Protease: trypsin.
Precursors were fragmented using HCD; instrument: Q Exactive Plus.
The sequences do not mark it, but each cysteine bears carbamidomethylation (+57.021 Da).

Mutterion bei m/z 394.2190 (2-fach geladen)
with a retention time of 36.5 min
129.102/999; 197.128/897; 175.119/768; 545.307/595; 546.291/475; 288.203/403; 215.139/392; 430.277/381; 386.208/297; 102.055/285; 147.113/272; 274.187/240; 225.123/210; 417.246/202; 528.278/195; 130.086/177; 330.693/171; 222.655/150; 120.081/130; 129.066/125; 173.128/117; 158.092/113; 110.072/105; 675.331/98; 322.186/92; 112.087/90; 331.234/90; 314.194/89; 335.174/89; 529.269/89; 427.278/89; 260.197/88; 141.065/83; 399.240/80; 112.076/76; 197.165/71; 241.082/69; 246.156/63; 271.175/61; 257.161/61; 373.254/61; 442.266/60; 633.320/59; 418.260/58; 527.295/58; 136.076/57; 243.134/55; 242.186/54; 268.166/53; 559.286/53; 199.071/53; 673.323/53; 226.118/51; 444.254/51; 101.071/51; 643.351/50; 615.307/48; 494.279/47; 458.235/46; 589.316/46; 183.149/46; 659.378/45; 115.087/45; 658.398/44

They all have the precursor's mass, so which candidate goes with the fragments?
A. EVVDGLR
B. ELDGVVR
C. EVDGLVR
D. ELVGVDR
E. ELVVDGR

B fits best. How many b and y ions match? 3 for A, 6 for B, 3 for C, 4 for D and 4 for E.

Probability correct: 99%
Assigned peaks: a1 at 102.055, imm. R-NH3 at 112.087, y1-NH3 at 158.092, y1 at 175.119, a2 at 215.139, b2-H2O at 225.123, b2 at 243.134, y2-NH3 at 257.161, y2 at 274.187, y3 at 373.254, y4 at 430.277, y5-H2O at 527.295, y5-NH3 at 528.278, y5 at 545.307